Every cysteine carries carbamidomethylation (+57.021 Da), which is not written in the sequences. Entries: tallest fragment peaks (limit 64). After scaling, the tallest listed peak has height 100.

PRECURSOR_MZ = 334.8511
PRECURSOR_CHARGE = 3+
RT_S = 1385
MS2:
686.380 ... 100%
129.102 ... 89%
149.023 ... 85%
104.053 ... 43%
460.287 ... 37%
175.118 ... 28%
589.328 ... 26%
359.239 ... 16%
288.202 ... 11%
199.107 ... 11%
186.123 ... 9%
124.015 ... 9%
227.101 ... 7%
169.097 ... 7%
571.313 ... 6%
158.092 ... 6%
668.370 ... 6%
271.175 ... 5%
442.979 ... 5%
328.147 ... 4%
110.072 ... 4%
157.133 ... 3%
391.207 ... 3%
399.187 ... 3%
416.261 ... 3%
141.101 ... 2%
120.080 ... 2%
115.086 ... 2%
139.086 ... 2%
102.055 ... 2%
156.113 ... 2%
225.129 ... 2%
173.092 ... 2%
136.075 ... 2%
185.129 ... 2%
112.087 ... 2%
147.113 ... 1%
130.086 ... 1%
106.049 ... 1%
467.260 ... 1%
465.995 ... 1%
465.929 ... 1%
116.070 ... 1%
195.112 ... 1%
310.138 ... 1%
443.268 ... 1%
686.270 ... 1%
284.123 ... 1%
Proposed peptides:
1) MGKPETAIR: near certain, 99%
Mods: none
Formula: C42H75N13O13S
Monoisotopic mass: 1001.5328 Da
Precursor mass error: -1.3 ppm
Protein match: Single-stranded-DNA-specific exonuclease RecJ (HMPREF9195_00541, A0AA87TFT4)
Stretches of unproven order: M1-K3
Fragment matches: 686.380 y(6) | 104.053 Imm-M | 460.287 y(4) | 175.118 y(1) | 589.328 y(5) | 359.239 y(3) | 288.202 y(2) | 199.107 internal-PE-28 | 186.123 internal-GK | 227.101 internal-PE | 571.313 y(5)-18 | 158.092 y(1)-17 | 668.370 y(6)-18 | 271.175 y(2)-17 | 328.147 internal-PET | 157.133 internal-AI-28 | 399.187 internal-PETA | 102.055 Imm-E | 173.092 internal-TA | 185.129 internal-AI | 112.087 Imm-R-17 | 310.138 internal-PET-18

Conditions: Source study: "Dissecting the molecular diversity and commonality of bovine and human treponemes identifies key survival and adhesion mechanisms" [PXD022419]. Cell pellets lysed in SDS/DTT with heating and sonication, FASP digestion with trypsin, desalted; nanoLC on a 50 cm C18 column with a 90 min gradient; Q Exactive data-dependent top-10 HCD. Recorded for this sample: material: cell pellet. The enzyme used for digestion was trypsin. Instrument used: Q Exactive.